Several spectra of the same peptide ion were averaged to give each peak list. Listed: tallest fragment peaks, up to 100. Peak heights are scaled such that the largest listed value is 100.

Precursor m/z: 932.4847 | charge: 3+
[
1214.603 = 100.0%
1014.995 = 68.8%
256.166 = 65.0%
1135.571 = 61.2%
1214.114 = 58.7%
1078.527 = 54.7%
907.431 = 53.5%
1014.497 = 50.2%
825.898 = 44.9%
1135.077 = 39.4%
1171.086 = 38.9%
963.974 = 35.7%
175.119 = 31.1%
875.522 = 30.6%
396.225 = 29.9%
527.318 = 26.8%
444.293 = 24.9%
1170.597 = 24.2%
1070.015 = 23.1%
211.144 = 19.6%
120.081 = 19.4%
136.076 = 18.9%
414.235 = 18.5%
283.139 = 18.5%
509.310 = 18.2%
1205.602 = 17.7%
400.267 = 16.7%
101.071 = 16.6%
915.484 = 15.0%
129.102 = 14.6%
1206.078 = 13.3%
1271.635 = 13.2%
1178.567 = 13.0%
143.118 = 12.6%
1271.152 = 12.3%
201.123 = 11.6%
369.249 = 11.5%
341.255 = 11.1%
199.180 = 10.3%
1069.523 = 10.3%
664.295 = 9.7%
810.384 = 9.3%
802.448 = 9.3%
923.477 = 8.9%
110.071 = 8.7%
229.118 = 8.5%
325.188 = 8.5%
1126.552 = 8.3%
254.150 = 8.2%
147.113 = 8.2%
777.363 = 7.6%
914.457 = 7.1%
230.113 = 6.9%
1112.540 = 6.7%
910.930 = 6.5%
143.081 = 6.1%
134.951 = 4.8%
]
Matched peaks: {"175.119": "y1+", "444.293": "y4+", "802.448": "y7+", "825.898": "y14++", "907.431": "y15++", "963.974": "y16++", "1014.497": "y17++", "1078.527": "y18++", "1135.077": "y19++", "1170.597": "y20++", "1214.114": "y21++", "143.081": "b2+", "256.166": "b3+", "369.249": "b4+", "527.318": "b6+", "1069.523": "y18-H2O++", "1070.015": "y18-NH3++", "1126.552": "y19-NH3++", "1205.602": "y21-NH3++", "509.310": "b6-H2O+", "341.255": "a4+", "201.123": "internal-IS", "230.113": "internal-QT", "414.235": "internal-ALQT", "101.071": "Imm-Q", "136.076": "Imm-Y", "1014.995": "y17++ isotope", "1135.571": "y19++ isotope", "1171.086": "y20++ isotope", "1214.603": "y21++ isotope"}
Likeliest peptide: AALISALQTLYPEC(cam)AIYDRSDVAVR (confident, 99%)
Modified residues: carbamidomethylation on C14
Formula: C123H199N33O39S
Explained intensity: 74%
Backbone bonds with an ion: 13 of 24
Residues whose order the peaks leave open: P12-D18, R19-D21, V22-V24

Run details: The sample derives from Escherichia coli. The fragmentation method was HCD.